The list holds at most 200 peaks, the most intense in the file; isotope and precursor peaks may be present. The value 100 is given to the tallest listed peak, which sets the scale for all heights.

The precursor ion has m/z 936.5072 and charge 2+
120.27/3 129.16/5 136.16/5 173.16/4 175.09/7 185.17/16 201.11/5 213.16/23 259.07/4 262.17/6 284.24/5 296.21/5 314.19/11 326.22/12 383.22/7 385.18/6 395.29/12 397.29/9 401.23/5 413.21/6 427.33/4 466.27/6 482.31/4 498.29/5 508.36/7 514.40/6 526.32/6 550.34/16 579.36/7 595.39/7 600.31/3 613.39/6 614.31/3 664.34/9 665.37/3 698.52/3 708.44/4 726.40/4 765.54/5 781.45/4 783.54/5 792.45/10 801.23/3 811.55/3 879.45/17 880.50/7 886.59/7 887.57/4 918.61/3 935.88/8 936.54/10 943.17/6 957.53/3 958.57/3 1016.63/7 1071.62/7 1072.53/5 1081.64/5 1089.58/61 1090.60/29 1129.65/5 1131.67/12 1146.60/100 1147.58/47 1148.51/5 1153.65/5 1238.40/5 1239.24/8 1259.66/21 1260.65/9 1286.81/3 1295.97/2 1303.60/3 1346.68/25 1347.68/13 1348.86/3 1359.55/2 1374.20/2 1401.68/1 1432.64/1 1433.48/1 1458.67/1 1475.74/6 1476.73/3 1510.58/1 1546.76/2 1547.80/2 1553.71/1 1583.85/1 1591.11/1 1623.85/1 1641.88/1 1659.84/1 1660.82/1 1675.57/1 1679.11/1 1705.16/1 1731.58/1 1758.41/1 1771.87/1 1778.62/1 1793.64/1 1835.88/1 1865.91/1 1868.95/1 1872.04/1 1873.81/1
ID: LVLAESLGPLSQNPFMR (99%)
PTMs: none | Chemical formula: C84H138N22O24S | Calculated monoisotopic mass: 1870.9975 Da | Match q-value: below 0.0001 | Neutral mass: 1871.000 Da
Matched peaks:
1146.60,y10+
1089.58,y9+
1147.58,y10+ M+1
1090.60,y9+ M+1
1346.68,y12+
213.16,b2+
1259.66,y11+
879.45,y7+
185.17,a2+
550.34,y4+
1347.68,y12+ M+1
326.22,b3+
792.45,y6+
1260.65,y11+ M+1
664.34,y5+
397.29,b4+
508.36,b5-H2O+
595.39,b6-H2O+
1071.62,y9-H2O+
175.09,y1+
1475.74,y13+
613.39,b6+
526.32,b5+
1129.65,y10-NH3+
498.29,a5+
783.54,b8+
765.54,b8-H2O+
708.44,b7-H2O+
726.40,b7+
665.37,y5+ M+1
698.52,a7+
614.31,b6+ M+1
1476.73,y13+ M+1
1546.76,y14+
1547.80,y14+ M+1
1641.88,y15-H2O+

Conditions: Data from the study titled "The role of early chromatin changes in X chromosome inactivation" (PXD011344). Species: Mus musculus. The sample: strain: TX1072 female embryonic stem cell line or derived clone; material: embryonic stem cell nuclear extract; extract: anti-FLAG immunoprecipitation, on-bead digest. Digested with trypsin. Setup: Orbitrap Fusion, HCD. Fragment m/z values are accurate only to about 0.5.